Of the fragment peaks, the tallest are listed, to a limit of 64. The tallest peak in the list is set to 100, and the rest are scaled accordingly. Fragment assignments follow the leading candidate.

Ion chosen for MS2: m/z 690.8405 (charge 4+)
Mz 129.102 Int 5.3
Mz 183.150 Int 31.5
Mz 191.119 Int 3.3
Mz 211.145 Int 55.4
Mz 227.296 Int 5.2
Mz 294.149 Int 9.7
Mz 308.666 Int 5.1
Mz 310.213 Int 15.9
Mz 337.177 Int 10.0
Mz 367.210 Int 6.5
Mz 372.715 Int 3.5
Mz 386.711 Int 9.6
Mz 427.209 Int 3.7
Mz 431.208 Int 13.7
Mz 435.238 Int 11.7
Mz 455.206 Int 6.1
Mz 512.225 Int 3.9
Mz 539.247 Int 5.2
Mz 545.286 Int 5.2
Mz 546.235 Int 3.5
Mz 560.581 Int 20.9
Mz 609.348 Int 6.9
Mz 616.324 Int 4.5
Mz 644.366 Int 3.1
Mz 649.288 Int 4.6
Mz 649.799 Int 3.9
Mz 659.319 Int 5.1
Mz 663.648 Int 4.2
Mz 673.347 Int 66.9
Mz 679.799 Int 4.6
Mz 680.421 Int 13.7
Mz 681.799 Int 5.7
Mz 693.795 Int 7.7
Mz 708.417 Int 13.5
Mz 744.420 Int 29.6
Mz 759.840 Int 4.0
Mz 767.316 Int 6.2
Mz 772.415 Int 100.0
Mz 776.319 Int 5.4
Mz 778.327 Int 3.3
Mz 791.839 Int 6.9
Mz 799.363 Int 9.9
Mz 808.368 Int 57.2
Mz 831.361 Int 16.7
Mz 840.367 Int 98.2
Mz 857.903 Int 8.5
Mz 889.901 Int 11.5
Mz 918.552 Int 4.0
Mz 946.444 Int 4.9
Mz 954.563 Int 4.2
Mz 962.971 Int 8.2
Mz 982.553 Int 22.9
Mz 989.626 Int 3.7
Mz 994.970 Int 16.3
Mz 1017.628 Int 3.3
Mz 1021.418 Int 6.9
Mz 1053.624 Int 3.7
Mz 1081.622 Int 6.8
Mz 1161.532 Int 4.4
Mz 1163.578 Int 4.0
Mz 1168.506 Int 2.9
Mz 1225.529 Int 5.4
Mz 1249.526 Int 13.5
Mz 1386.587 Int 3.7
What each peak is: 294.15 [y2 +M[Oxidation]K], 431.21 [y3 +H], 546.24 [y4 +D], 659.32 [y5 +I], 1168.51 [y9], 1225.53 [y10 +G], 681.80 [y11^2 +H], 791.84 [y13^2 +GY], 840.37 [y14^2 +P], 560.58 [y14^3], 889.90 [y15^2 +V], 946.44 [y16^2 +L], 994.97 [y17^2 +P], 663.65 [y17^3], 545.29 [b5], 616.32 [b6 +A], 308.67 [b6^2], 673.35 [b7 +G], 337.18 [b7^2], 772.42 [b8 +V], 386.71 [b8^2], 435.24 [b9^2 +P], 982.55 [b10 +L], 1081.62 [b11 +V], 129.10 [y1-18], 367.21 [y3-64], 1161.53 [y10-64], 649.80 [y11-64^2], 759.84 [y13-64^2], 808.37 [y14-64^2], 831.36 [y14-18^2], 857.90 [y15-64^2], 962.97 [y17-64^2], 708.42 [b8-64], 918.55 [b10-64], 1017.63 [b11-64], 609.35 [b13-18^2], 744.42 [a8], 954.56 [a10], 1053.62 [a11], 183.15 [internal PL-28], 211.15 [internal PL], 310.21 [internal VPL], 455.21 [internal PGYH], 512.23 [internal PGYHG], 649.29 [internal PGYHGH]
Leading candidate: RIM[Oxidation]GAAGVPLVPGYHGHEQDIDHM[Oxidation]K (high)
Molecular formula: C119H186N36O36S2
Precursor error: +2.1 ppm
Matched intensity: 88%
Observed mass: 2759.333 Da

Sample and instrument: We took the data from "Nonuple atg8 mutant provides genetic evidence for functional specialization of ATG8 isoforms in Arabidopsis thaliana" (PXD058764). The sample was obtained from Arabidopsis thaliana. Conditions of this sample: strain: Col-0; material: seedlings, 7-day-old; extract: streptavidin pull-down of biotinylated proteins, on-bead trypsin digest. Enzyme used for proteolysis: trypsin. Fragmentation by HCD; spectra measured on Orbitrap Exploris 480.